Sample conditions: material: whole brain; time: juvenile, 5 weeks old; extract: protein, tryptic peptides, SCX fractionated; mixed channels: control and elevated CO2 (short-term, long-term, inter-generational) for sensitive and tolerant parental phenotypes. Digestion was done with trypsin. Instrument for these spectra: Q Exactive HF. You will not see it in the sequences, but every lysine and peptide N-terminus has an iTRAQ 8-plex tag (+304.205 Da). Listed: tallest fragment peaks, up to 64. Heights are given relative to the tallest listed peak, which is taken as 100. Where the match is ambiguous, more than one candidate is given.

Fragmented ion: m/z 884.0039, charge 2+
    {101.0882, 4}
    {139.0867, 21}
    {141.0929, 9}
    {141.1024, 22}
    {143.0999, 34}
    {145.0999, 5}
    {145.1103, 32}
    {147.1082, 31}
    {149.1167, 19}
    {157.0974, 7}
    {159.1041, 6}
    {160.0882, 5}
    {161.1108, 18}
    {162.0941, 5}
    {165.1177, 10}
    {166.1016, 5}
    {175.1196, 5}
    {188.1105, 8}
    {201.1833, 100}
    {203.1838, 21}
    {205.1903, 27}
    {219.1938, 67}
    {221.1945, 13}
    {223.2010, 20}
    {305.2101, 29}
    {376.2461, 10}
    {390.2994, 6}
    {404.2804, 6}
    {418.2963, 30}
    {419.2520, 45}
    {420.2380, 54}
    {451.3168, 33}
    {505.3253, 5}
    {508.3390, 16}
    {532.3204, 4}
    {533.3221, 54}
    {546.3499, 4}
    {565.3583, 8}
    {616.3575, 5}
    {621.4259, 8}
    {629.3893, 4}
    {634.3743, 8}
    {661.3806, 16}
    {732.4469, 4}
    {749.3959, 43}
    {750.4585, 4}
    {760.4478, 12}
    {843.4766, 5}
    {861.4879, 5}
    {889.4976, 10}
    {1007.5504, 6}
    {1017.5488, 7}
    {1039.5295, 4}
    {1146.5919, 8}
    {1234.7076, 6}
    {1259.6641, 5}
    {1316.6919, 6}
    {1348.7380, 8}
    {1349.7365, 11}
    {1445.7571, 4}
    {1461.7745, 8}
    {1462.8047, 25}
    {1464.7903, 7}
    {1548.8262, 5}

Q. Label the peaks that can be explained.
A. y1 = 451.32, y2 = 508.34, y3 = 621.43, y4 = 750.46, y6 = 1007.55, y8 = 1234.71, y9 = 1349.74, b1 = 418.30, b2 = 533.32, b3 = 661.38, b4 = 760.45, b5 = 889.50, b6 = 1017.55, b7 = 1146.59, b8 = 1259.66, b9 = 1316.69, y4-H2O = 732.45, y5-NH3 = 861.49, a1 = 390.30, a2 = 505.33, tag ion = 305.21

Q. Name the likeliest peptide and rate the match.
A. LDQVEQELGK, firm, 99%

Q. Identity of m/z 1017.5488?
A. m/z 1017.5488 corresponds to b6, i.e. the first 6 residues (LDQVEQ), charge 1+.

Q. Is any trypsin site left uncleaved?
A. No missed sites.

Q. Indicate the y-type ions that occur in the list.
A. y1, y2, y3, y4, y6, y8 and y9.

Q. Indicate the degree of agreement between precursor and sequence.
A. The theoretical value, m/z 884.0090, yields a relative error of -5.8 ppm.